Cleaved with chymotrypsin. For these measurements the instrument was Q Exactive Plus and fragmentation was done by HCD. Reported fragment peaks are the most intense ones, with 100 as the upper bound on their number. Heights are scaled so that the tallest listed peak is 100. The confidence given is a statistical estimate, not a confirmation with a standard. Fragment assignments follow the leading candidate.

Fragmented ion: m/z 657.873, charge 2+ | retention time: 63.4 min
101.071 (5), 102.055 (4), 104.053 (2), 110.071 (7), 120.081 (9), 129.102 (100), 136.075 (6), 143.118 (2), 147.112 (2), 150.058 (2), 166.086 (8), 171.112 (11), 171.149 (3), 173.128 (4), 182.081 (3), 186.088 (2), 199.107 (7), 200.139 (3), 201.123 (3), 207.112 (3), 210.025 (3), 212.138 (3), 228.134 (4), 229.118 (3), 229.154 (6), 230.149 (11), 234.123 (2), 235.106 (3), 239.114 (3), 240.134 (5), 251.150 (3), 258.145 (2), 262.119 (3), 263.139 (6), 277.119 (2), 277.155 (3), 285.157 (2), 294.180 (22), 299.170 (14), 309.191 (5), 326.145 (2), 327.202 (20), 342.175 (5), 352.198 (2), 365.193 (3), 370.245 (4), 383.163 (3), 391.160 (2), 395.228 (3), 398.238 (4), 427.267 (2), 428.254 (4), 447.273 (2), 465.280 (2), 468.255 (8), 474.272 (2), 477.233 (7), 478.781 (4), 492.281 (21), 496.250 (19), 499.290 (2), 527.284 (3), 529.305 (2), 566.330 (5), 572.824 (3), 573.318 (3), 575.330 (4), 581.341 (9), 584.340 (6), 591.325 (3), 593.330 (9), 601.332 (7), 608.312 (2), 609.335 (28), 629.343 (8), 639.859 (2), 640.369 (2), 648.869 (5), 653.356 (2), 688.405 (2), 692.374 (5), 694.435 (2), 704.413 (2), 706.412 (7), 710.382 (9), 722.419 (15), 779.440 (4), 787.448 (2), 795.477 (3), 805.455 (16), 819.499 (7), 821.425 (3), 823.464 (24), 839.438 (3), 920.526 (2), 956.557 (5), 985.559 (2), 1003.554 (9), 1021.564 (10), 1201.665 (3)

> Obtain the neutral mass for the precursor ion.
With 1.00728 as the proton mass, (m/z − 1.00728) × 2 = 1313.731 Da.

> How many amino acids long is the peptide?
12 residues.

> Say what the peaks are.
- y1 +F, 166.086
- y2 +K, 294.180
- y3 +T, 395.228
- y4 +P, 492.281
- y5 +T, 593.330
- y6 +L, 706.412
- y7 +I, 819.499
- y8 +H, 956.557
- y8^2, 478.781
- y9^2 +T, 529.305
- y10^2 +S, 572.824
- y11 +G, 1201.665
- y11^2, 601.332
- b2 +IG, 171.112
- b3 +S, 258.145
- b5 +TH, 496.250
- b6 +I, 609.335
- b7 +L, 722.419
- b8 +T, 823.464
- b9 +P, 920.526
- b10 +T, 1021.564
- b11^2 +K, 575.330
- y2-NH3, 277.155
- y4-H2O, 474.272
- y6-H2O, 688.405
- b3-H2O, 240.134
- b6-H2O, 591.325
- b7-H2O, 704.413
- b8-H2O, 805.455
- b10-H2O, 1003.554
- b11-H2O^2, 566.330
- a2, 143.118
- a3, 230.149
- a5, 468.255
- a6, 581.341
- p-H2O^2, 648.869
- internal TP, 199.107
- internal TH, 239.114
- internal HI, 251.150
- internal PTK-H2O, 309.191
- internal STH, 326.145
- internal PTK, 327.202
- internal THI, 352.198
- internal GSTH, 383.163
- internal THIL, 465.280
- H immonium, 110.071
- F immonium, 120.081

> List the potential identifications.
IGSTHILTPTKF (confident, 99%)

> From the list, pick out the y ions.
y1, y2, y3, y4, y5, y6, y7, y8, y9, y10 and y11.

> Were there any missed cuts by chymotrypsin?
Cleavage did not occur after L7; the total is 1.